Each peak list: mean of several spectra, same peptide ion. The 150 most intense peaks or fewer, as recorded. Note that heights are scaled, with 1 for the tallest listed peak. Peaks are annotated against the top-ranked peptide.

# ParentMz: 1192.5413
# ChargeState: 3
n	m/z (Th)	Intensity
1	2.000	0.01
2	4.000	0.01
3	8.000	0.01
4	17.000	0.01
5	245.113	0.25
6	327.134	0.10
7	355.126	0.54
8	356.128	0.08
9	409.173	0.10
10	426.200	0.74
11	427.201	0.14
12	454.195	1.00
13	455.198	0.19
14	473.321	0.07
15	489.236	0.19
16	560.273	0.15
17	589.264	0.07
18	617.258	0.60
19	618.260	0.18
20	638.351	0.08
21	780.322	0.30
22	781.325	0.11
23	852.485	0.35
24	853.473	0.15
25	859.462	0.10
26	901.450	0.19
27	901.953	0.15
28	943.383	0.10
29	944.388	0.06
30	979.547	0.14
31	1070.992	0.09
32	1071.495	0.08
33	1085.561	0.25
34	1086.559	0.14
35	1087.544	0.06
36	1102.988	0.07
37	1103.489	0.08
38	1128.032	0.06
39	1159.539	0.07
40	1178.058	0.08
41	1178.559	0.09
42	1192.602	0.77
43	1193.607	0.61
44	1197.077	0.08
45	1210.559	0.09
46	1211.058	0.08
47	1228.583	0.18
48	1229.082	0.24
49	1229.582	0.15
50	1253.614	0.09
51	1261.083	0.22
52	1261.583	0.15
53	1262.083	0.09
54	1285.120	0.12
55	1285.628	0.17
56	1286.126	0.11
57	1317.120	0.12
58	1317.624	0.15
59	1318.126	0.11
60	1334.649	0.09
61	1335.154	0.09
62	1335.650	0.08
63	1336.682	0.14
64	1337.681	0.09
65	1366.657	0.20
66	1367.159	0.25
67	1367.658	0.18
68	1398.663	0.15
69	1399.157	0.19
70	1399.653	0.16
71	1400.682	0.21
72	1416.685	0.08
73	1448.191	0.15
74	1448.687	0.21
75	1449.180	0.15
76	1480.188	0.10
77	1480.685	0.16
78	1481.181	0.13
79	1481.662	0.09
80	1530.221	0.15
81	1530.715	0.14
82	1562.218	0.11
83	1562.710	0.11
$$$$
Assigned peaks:
327.134 a3
355.126 b3
356.128 b3 M+1
426.200 a4
427.201 a4 M+1
454.195 b4
455.198 b4 M+1
473.321 y4
589.264 a5
617.258 b5
618.260 b5 M+1
780.322 b6
781.325 b6 M+1
859.462 y8
943.383 b7
944.388 b7 M+1
1070.992 y19-CH4SO 2+
1071.495 y19-CH4SO 2+ M+1
1085.561 y10
1086.559 y10 M+1
1087.544 y10 M+2
1102.988 y19 2+
1103.489 y19 2+ M+1
1159.539 y20 2+
1285.120 y23-CH4SO 2+
1285.628 y23-CH4SO 2+ M+1
1286.126 y23-CH4SO 2+ M+2
1317.120 y23 2+
1317.624 y23 2+ M+1
1318.126 y23 2+ M+2
1336.682 y13-CH4SO
1337.681 y13-CH4SO M+1
1366.657 y24-CH4SO 2+
1367.159 y24-CH4SO 2+ M+1
1367.658 y24-CH4SO 2+ M+2
1398.663 y24 2+
1399.157 y24 2+ M+1
1399.653 y24 2+ M+2
1400.682 y13
1448.191 y25-CH4SO 2+
1448.687 y25-CH4SO 2+ M+1
1449.180 y25-CH4SO 2+ M+2
1480.188 y25 2+
1480.685 y25 2+ M+1
1481.181 y25 2+ M+2
1481.662 y25 2+ M+3
First choice: Q[Gln->pyro-Glu]ENVYYYITTLNENYHM[Oxidation]PAM[Oxidation]PEGAEEGIRK [90%]
Elemental formula: C157H231N39O53S2 | Calculated monoisotopic mass: 3574.6021 Da | Explained intensity: 61% | Order taken from the database: Q1-N3, I8-T10, N12-M17, P18-M20, P21-E22, G23-E26, G27-K30

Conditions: Taxonomy: Escherichia coli. Peptides were fragmented with HCD.